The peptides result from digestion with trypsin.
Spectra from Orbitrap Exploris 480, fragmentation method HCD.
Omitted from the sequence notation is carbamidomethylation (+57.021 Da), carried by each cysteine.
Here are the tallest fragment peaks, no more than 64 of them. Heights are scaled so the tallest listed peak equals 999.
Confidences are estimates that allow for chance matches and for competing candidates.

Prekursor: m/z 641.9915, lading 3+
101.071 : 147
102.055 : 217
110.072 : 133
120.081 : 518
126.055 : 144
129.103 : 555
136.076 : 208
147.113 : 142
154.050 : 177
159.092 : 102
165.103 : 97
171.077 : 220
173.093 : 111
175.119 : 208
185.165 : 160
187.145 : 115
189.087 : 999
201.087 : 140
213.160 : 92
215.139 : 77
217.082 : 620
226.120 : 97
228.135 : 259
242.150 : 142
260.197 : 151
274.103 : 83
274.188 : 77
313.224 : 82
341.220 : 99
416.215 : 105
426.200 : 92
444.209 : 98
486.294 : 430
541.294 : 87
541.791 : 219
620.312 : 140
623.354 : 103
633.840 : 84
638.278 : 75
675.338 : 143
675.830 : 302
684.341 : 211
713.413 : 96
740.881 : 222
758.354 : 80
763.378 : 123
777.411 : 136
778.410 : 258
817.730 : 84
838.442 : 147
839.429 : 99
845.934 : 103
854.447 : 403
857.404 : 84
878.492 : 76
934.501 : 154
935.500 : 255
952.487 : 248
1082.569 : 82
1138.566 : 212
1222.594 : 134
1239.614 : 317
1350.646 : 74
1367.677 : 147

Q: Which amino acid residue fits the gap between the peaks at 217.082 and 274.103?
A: Difference 57.021, in line with glycine (G) (residue mass 57.021).

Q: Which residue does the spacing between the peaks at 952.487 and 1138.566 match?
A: Subtraction gives 186.079, which matches the residue mass of tryptophan (W) (186.079).

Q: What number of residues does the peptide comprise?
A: Length: 17 residues.

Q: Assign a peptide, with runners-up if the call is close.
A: SEGGLIQTWNSQHPELK
How sure: confident, 99%

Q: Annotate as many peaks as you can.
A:
ion	m/z
a_2	189.087
b_2	217.082
y_1-H2O	129.103
y_4	486.294
y_15^2+	854.447
y_10	1239.614
y_11-NH3^2+	675.830
internal GGL	228.135
y_8	952.487
y_12^2+	740.881
immonium E	102.055
y_9	1138.566
y_11^2+	684.341
y_2	260.197
y_11	1367.677
y_7	838.442
immonium Q	101.071
y_11-H2O^2+	675.338
y_1	147.113
internal IQ	242.150
y_10^2+	620.312
y_10-NH3	1222.594
immonium H	110.072
a_5	416.215
y_15-NH3^2+	845.934
y_5	623.354
immonium W	159.092
internal GGLI	341.220
b_5	444.209
b_5-H2O	426.200
b_3	274.103
y_11-NH3	1350.646

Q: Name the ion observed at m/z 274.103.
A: That peak, m/z 274.103, is b_3: the first 3 residues (SEG), charge 1+.

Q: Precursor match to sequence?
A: Since the calculated m/z is 641.9902, the error works out to +2.1 ppm.